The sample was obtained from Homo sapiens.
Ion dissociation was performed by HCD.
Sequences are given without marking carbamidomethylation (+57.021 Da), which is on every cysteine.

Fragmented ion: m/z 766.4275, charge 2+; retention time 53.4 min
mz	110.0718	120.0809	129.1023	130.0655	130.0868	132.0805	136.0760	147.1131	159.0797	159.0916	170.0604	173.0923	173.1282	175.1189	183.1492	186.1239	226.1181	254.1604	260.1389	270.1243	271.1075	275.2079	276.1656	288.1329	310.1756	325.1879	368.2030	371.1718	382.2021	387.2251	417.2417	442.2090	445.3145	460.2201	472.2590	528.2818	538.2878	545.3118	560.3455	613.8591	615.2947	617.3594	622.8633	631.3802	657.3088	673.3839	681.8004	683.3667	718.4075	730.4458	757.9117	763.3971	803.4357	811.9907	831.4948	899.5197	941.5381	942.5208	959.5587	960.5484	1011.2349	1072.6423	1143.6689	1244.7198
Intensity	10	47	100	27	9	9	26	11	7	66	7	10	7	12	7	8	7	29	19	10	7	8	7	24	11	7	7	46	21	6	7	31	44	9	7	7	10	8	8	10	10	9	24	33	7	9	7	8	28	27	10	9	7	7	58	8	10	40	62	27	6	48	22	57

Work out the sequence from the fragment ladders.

Precursor at m/z 766.4275 and 2+, hence neutral mass 1530.840 Da.

y ions read from the C-terminal end; the starting point is water plus a proton (19.018):
y1 147.1131: +128.0953 = K
y2 275.2079: +128.0948 = K
y4 445.3145: +170.1066 = a mass that would fit A + V, or G + L/I
y5 560.3455: +115.0310 = D
y6 631.3802: +71.0347 = A
y7 730.4458: +99.0656 = V
y8 831.4948: +101.0490 = T
y9 959.5587: +128.0639 = Q
y10 1072.6423: +113.0836 = L/I
y11 1143.6689: +71.0266 = A
y12 1244.7198: +101.0509 = T
MH+ exceeds the last y ion by 287.13, corresponding to a mass that would fit M + R, or T + W

The b ladder begins at 1.007 (a proton) and is read from the N-terminus:
b2 288.1329: +287.1256 = a mass that would fit M + R, or T + W
b4 460.2201: +172.0872 = a mass that would fit A + T

Result: <gap 287.1256>TALQTVAD<gap 170.1066>KK, incomplete where a mass is shown. Leu and Ile weigh the same, so both are written L.

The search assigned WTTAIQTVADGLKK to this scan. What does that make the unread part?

WT accounts for the 287.1256 gap (calc. 287.127).
GL accounts for the 170.1066 gap (calc. 170.106).
The whole peptide comes to 1530.841 Da, against 1530.840 measured.

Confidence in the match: 0.99
Peaks accounted for: 129.10 [y(1)-H2O] | 130.09 [y(1)-NH3] | 147.11 [y(1)] | 159.09 [imm(W)] | 173.09 [internal-TA] | 260.14 [a(2)] | 270.12 [b(2)-H2O] | 275.21 [y(2)] | 288.13 [b(2)] | 371.17 [b(3)-H2O] | 387.23 [internal-TTAI] | 442.21 [b(4)-H2O] | 445.31 [y(4)] | 460.22 [b(4)] | 560.35 [y(5)] | 613.86 [y(12)-H2O²⁺] | 622.86 [y(12)²⁺] | 631.38 [y(6)] | 673.38 [y(13)²⁺] | 730.45 [y(7)] | 757.91 [prec-NH3²⁺] | 831.49 [y(8)] | 941.54 [y(9)-H2O] | 942.52 [y(9)-NH3] | 959.56 [y(9)] | 1072.64 [y(10)] | 1143.67 [y(11)] | 1244.72 [y(12)]